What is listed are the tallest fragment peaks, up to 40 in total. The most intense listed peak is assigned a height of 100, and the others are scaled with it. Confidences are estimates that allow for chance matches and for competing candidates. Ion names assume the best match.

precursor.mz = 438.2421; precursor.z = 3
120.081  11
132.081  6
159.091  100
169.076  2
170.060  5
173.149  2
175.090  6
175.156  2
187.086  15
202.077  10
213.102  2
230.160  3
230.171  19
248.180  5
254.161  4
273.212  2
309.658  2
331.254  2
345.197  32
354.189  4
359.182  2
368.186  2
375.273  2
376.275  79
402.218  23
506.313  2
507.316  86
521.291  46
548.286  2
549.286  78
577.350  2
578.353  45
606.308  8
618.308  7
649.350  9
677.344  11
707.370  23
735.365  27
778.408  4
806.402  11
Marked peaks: 376.275 y1 +K(+229.16) | 507.316 y2 +M | 254.161 y2++ | 578.353 y3 +A | 345.197 b1 +(+229.16)-N(+0.98) | 402.218 b2 +G | 549.286 b3 +F | 735.365 b4 +W | 806.402 b5 +A | 521.291 a3 | 707.370 a4 | 778.408 a5 | 120.081 imm F | 159.091 imm W | 230.171 cleaved tag
Top hit: (+229.16)-N(+0.98)GFWAMK(+229.16) (almost certain, 99%)
Elemental formula: C56[13C]8H95N11[15N]2O14S
Precursor error: -0.5 ppm
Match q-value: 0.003
Observed mass: 1311.704 Da

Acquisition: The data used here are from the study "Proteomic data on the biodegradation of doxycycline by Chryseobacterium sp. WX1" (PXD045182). Species sampled: Chryseobacterium sp. P567. The sample: strain: WX1; material: cells; time: 24 h; medium: doxycycline degradation medium. The digestion used trypsin. The peptide ions were fragmented by HCD; the mass spectrometer was Orbitrap Exploris 480.